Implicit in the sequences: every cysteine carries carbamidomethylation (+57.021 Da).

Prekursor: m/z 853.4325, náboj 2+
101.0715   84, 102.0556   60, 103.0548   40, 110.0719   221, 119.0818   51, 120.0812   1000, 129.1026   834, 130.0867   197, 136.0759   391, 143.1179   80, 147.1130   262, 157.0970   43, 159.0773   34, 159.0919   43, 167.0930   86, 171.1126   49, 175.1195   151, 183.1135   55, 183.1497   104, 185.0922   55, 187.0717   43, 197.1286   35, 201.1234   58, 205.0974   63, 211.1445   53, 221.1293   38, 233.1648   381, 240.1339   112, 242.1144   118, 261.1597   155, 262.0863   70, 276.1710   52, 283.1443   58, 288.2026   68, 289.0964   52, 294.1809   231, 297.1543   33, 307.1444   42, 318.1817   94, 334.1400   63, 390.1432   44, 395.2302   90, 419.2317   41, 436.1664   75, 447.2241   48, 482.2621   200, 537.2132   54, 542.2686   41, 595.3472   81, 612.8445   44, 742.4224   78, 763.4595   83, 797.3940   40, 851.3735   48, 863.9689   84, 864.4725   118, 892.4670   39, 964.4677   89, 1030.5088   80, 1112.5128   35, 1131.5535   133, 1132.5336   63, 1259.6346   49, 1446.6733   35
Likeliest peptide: LFGEKTCQFLSTFK
Estimated confidence: secure
Formula: C79H120N18O22S; Precursor error: -2.4 ppm; Bonds covered: 11 of 13; Species: Homo sapiens; Precursor neutral mass: 1704.850 Da; Order not fixed by the main ion series: L1-F2, C7-Q8
What each peak is: imm(Q) 101.0715, imm(E) 102.0556, imm(F) 120.0812, y1-H2O 129.1026, y1-NH3 130.0867, y1 147.1130, int(GE-CO) 159.0773, int(LS-H2O) 183.1135, int(GE) 187.0717, int(LS) 201.1234, int(FG) 205.0974, a2 233.1648, b2 261.1597, int(TC) 262.0863, y2-H2O 276.1710, int(CQ) 289.0964, y2 294.1809, b3 318.1817, int(FGE) 334.1400, int(TCQ) 390.1432, y3 395.2302, a4 419.2317, int(CQF) 436.1664, b4 447.2241, y4 482.2621, int(TCQF) 537.2132, y5 595.3472, y6 742.4224, b8 964.4677, y8 1030.5088, y9 1131.5535, y10 1259.6346

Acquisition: The origin of the sample is Homo sapiens. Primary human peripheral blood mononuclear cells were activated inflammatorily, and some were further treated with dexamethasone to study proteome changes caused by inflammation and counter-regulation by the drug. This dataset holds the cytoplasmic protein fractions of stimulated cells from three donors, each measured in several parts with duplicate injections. Proteolytic enzyme: trypsin. The spectra were recorded with HCD fragmentation.